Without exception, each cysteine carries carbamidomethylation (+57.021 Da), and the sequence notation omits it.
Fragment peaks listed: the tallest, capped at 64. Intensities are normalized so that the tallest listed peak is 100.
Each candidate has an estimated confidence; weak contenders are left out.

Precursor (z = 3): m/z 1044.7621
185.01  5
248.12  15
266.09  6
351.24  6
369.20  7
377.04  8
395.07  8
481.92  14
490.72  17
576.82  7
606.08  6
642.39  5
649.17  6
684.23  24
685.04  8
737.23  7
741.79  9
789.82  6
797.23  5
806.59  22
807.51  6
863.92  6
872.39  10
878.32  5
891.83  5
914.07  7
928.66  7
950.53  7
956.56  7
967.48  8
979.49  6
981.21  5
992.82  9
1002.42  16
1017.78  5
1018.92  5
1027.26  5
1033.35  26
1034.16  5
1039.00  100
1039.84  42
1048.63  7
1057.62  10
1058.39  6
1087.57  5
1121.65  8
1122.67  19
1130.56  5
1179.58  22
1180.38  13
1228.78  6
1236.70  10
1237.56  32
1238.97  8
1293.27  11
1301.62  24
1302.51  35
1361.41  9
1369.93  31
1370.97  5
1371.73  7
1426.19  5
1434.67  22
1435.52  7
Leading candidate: EK(+8)EK(+8)EDDEEEEDEDASGGDQDQEER(+10)R(+10)
Est. probability: 0.99
Close rivals: n/a
Modified residues: a heavy SILAC label on K2, a heavy SILAC label on K4, a heavy SILAC label on R25 and a heavy SILAC label on R26 | Bond coverage: 16 of 25 | From protein: Double-strand-break repair protein rad21 homolog (RAD21, O60216) | Organism: Homo sapiens | Neutral mass: 3131.264 Da
Ions assigned: 185.01 = y1, 248.12 = b2-18, 351.24 = y2, 369.20 = y5(2+), 377.04 = b3-18, 395.07 = b3, 490.72 = y7(2+), 576.82 = y9(2+), 642.39 = b5-18, 684.23 = y12(2+), 737.23 = y5, 741.79 = y13(2+), 806.59 = y14(2+), 863.92 = y15(2+), 872.39 = b7-18, 928.66 = y16(2+), 956.56 = y24(3+), 992.82 = y17(2+), 1002.42 = b8-17, 1039.00 = parent-18(3+), 1057.62 = y18(2+), 1130.56 = b9-18, 1179.58 = y20(2+), 1301.62 = y22(2+), 1369.93 = y23(2+)

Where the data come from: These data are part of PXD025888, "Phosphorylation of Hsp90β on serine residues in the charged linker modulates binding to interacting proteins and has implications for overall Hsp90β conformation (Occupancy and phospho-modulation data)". The sample under study is from Homo sapiens. Acquisition instrument: Orbitrap Fusion. Fragment tolerance: 0.5 m/z.